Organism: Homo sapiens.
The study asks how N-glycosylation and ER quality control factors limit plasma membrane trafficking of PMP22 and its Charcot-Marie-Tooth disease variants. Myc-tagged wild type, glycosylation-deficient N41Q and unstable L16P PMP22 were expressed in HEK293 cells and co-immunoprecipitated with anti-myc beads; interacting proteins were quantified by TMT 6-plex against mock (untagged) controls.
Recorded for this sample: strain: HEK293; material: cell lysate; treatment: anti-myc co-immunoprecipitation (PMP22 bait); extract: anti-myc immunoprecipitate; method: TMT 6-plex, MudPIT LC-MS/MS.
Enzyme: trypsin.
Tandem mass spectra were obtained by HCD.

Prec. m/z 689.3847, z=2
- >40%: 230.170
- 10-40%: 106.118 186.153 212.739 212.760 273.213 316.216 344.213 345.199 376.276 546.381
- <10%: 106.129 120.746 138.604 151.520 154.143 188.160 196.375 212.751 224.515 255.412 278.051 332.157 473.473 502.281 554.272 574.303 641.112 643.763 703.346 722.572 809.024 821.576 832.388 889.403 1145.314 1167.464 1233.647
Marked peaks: {"230.170": "whole tag", "316.216": "a1", "344.213": "b1", "376.276": "y1", "546.381": "y3", "574.303": "b3", "703.346": "b4", "832.388": "b5", "889.403": "b6"}
Peptide call: [TMT6plex]-NTEEEGLK[TMT6plex]
Probability correct: 99%
Chemical formula: C53[13C]8H102N12[15N]2O21; Calculated mass: 1376.7553 Da; Precursor mass error: -0.3 ppm; Intensity explained: 43%; Bonds covered: 6 of 7; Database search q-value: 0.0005; Species: Homo sapiens; Order not fixed by the main ion series: T2-E3